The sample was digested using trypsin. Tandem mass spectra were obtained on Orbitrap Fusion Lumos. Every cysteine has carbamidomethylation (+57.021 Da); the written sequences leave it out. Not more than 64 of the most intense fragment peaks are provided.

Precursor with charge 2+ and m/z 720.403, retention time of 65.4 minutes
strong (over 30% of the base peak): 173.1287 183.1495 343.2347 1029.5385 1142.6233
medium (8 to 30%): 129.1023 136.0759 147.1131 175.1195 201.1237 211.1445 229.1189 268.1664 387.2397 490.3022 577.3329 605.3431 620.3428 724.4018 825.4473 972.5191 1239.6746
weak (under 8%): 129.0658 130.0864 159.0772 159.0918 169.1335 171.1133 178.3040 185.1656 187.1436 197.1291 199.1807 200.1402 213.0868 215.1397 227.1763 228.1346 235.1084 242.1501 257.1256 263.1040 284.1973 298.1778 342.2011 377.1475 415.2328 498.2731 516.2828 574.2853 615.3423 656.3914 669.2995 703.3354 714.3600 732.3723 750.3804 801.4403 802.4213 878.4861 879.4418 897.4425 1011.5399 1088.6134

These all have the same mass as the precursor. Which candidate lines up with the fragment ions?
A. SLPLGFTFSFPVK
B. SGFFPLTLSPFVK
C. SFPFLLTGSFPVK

The peptide is SLPLGFTFSFPVK (A). b and y ions that find a matching peak: 14 for A, 4 for B and 5 for C.

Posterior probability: 99%
Fragment ions: y1+ 147.1131, y3+ 343.2347, y4+ 490.3022, y5+ 577.3329, y6+ 724.4018, y7+ 825.4473, y8+ 972.5191, y9+ 1029.5385, y10+ 1142.6233, y11+ 1239.6746, y11++ 620.3428, b2+ 201.1237, b3+ 298.1778, b6+ 615.3423, y1-H2O+ 129.1023, y1-NH3+ 130.0864, y9-H2O+ 1011.5399, a2+ 173.1287, int. PV-CO 169.1335, int. LG 171.1133, int. LP-CO 183.1495, int. PV 197.1291, int. LP 211.1445, int. FS 235.1084, int. PLG 268.1664, int. PLGF 415.2328, int. PLGFT 516.2828